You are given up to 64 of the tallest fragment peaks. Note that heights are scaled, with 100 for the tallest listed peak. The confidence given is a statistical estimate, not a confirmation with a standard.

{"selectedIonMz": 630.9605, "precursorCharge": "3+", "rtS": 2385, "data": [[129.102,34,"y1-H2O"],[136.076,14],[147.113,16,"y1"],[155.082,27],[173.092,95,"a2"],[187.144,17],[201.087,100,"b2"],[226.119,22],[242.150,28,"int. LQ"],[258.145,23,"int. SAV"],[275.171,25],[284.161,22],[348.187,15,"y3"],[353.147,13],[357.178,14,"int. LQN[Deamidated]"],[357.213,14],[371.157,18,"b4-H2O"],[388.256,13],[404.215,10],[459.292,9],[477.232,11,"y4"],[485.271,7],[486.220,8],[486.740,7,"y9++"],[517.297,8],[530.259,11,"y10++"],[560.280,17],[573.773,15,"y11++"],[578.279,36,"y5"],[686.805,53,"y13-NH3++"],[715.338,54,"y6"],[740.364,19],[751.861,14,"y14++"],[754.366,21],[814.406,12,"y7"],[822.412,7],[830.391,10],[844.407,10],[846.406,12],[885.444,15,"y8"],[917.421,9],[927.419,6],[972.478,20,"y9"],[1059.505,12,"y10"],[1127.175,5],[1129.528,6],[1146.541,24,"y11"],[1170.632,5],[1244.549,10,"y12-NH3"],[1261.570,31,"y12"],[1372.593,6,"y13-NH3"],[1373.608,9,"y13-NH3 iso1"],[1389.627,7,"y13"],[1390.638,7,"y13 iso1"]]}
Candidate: AESTLQN[Deamidated]SSSAVHTESNK 98%
Mods: deamidation on N7 | Calculated monoisotopic mass: 1889.8603 Da | Precursor mass error: -0.3 ppm | Intensity explained: 68% | Cleavages seen: 14 of 17 | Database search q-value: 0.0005 | Neutral mass: 1889.860 Da

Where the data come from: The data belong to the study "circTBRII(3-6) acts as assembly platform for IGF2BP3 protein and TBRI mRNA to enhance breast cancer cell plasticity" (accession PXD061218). The sample is from Homo sapiens. Experimental condition: strain: MDA-MB-231; material: cell lysate; extract: RNA pull-down with biotinylated antisense probe, on-bead tryptic digest. Proteins were proteolysed with trypsin. Instrument: Orbitrap Exploris 480 (fragmentation by HCD).